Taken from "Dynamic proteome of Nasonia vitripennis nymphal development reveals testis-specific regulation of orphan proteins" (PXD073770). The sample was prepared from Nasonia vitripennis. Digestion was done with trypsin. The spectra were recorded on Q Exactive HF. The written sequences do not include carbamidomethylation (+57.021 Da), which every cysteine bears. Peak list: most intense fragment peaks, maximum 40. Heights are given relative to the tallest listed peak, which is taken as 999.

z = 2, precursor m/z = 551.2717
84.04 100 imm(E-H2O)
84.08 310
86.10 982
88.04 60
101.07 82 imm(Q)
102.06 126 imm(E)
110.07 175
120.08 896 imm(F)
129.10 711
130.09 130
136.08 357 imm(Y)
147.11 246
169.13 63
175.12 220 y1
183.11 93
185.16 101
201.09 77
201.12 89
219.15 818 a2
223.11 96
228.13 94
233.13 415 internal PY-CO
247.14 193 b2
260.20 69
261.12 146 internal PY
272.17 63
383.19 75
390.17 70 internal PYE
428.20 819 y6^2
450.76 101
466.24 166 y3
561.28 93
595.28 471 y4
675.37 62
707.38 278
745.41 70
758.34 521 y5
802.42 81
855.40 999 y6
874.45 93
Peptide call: VFPYEYQR
Est. probability: 99%
Mods: none
Mass error: -0.2 ppm
Share of listed intensity explained: 60%
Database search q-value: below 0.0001
Observed mass: 1100.529 Da
Residues the ladder does not order: V1-F2, Y6-Q7